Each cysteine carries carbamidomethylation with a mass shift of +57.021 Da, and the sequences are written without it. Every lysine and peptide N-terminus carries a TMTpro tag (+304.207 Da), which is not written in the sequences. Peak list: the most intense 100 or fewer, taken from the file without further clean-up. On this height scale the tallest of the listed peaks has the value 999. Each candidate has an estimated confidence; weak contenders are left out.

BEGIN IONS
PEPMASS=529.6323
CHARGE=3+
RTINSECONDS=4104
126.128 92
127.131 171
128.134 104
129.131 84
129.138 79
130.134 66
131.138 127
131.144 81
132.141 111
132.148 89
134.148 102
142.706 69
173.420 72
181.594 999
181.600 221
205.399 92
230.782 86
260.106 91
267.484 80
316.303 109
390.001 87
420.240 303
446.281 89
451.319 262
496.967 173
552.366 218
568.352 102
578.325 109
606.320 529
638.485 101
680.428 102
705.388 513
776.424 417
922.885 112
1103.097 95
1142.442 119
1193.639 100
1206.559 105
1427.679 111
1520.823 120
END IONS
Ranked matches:
- DWVAMQTK: 0.99
Monoisotopic mass: 1585.8783 Da | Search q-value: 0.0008 | Species: Mus musculus
Fragment assignments:
- reporter, 126.128
- reporter, 127.131
- reporter, 128.134
- reporter, 129.131
- reporter, 129.138
- reporter, 130.134
- reporter, 131.138
- reporter, 131.144
- reporter, 132.141
- reporter, 132.148
- reporter, 134.148
- internal MQ, 260.106
- b1+, 420.240
- y1+, 451.319
- y2+, 552.366
- a2+, 578.325
- b2+, 606.320
- y3+, 680.428
- b3+, 705.388
- b4+, 776.424

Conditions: Sample from Mus musculus. Conditions of this sample: strain: Collaborative Cross strains (mixed in multiplex); material: heart; treatment: fasted 6 hours; extract: Fe-NTA phosphopeptide enrichment; multiplexed samples: male and female mice of 58 Collaborative Cross strains plus pooled reference. The proteins underwent trypsin digestion. Peptide fragmentation: HCD.